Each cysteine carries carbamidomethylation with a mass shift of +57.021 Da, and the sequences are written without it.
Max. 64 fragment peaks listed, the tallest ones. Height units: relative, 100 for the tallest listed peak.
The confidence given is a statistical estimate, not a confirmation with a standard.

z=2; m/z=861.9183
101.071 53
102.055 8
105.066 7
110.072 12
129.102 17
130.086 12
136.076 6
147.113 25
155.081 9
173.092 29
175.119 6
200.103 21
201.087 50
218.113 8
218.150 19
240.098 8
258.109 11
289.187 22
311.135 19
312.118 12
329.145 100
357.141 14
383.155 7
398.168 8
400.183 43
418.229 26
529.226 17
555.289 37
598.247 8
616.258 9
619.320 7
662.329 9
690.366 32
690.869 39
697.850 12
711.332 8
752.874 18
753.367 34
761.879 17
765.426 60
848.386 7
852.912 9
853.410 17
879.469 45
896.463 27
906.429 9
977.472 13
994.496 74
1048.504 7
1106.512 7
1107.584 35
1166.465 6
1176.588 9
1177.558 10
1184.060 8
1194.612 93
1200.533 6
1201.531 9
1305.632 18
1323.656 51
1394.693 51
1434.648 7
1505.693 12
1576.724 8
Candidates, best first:
- AEQAESIDNPLHEAAK (prob. 0.99)
Modifications: none; Formula: C72H115N21O28; Monoisotopic mass: 1721.8220 Da; Precursor mass error: +0.0 ppm; Share of listed intensity explained: 82%; Bond coverage: 13 of 15; Protein's organism: Homo sapiens
Assigned peaks:
101.07 → immonium Q
102.06 → immonium E
110.07 → immonium H
129.10 → y(1)-H2O
130.09 → y(1)-NH3
147.11 → y(1)
173.09 → a(2)
200.10 → int QA
201.09 → b(2)
218.15 → y(2)
240.10 → int EQ-H2O
258.11 → int EQ
289.19 → y(3)
311.14 → b(3)-H2O
312.12 → b(3)-NH3
329.15 → b(3)
383.16 → b(4)-NH3
400.18 → b(4)
418.23 → y(4)
529.23 → b(5)
555.29 → y(5)
598.25 → b(6)-H2O
616.26 → b(6)
619.32 → int PLHEAA
662.33 → y(12)^2
697.85 → y(13)^2
711.33 → b(7)-H2O
752.87 → y(14)-H2O^2
753.37 → y(14)-NH3^2
761.88 → y(14)^2
765.43 → y(7)
852.91 → precursor-H2O^2
853.41 → precursor-NH3^2
879.47 → y(8)
977.47 → y(9)-NH3
994.50 → y(9)
1107.58 → y(10)
1194.61 → y(11)
1323.66 → y(12)
1394.69 → y(13)
1434.65 → b(13)
1505.69 → b(14)
1576.72 → b(15)

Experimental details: The sample analysed here came from Homo sapiens. Sample details: material: saliva; clinical group: healthy; fraction: 1. Acquired with HCD fragmentation.